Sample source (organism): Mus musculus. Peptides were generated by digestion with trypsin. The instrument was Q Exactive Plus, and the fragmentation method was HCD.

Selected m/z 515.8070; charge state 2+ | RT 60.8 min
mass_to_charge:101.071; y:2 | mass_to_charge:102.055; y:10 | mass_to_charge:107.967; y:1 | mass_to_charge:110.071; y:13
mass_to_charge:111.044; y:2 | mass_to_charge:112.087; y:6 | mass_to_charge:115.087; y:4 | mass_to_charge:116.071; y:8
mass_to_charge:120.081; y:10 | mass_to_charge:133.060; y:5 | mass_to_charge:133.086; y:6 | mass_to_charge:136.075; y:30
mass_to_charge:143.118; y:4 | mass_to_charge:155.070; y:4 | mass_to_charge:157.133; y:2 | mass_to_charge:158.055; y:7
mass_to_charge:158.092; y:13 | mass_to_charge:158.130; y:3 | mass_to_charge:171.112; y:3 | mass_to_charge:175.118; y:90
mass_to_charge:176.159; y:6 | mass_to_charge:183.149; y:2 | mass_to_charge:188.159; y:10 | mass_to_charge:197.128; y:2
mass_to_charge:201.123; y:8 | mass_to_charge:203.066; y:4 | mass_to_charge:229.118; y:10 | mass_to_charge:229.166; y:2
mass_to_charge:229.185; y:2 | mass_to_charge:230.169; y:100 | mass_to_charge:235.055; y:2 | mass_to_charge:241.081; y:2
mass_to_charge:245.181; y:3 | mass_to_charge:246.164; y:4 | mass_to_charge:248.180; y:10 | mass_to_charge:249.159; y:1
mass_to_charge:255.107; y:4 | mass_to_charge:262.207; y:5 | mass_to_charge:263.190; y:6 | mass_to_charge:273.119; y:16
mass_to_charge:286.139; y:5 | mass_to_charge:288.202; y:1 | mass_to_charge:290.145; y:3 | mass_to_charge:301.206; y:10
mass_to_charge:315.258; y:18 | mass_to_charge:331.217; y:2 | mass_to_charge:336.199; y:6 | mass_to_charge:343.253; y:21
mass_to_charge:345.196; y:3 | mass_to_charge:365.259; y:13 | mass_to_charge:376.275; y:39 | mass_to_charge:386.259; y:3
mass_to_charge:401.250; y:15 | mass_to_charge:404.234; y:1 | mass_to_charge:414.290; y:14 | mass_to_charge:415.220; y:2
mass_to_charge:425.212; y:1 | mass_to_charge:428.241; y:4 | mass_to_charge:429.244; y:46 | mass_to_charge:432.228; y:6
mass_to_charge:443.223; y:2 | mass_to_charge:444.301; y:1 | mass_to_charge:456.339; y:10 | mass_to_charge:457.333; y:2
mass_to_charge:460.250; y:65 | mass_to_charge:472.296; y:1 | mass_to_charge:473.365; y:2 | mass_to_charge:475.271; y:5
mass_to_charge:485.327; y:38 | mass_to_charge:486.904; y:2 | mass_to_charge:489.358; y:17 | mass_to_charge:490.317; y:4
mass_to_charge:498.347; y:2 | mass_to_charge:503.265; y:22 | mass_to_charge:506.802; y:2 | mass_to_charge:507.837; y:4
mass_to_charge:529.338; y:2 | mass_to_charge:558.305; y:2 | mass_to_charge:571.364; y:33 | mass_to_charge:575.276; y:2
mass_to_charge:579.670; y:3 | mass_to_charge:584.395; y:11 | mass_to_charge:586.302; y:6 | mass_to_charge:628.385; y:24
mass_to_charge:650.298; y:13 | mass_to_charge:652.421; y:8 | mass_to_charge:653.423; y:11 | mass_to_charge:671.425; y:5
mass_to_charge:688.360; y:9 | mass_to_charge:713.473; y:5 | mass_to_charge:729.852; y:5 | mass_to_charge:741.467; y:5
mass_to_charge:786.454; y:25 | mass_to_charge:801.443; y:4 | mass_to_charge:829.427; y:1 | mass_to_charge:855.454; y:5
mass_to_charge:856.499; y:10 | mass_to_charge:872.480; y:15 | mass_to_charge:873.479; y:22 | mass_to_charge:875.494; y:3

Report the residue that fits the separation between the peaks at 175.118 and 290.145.
Difference 115.027, in line with aspartate (D) (residue mass 115.027).

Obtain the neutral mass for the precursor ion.
Neutral mass = 2 × (m/z − 1.00728) = 1029.599 Da.

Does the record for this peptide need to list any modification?
Yes. The peptide carries the following: a TMT 6/10/11-plex tag on the N-terminus.

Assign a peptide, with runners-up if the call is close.
[TMT6plex]-ILDGLDR (prob. 95%)

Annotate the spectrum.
[(112.087, "imm(R-NH3)"), (158.092, "y1-NH3+"), (175.118, "y1+"), (230.169, "whole tag"), (273.119, "y2-NH3+"), (286.139, "internal-LDG"), (290.145, "y2+"), (315.258, "a1+"), (343.253, "b1+"), (443.223, "y4-NH3+"), (456.339, "b2+"), (460.250, "y4+"), (506.802, "p-H2O++"), (571.364, "b3+"), (575.276, "y5+"), (628.385, "b4+"), (688.360, "y6+"), (713.473, "a5+"), (741.467, "b5+"), (856.499, "b6+")]

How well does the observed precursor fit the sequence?
Taking 515.8084 as the calculated m/z, the error equals -2.6 ppm.

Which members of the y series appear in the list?
y1, y2, y4, y5 and y6.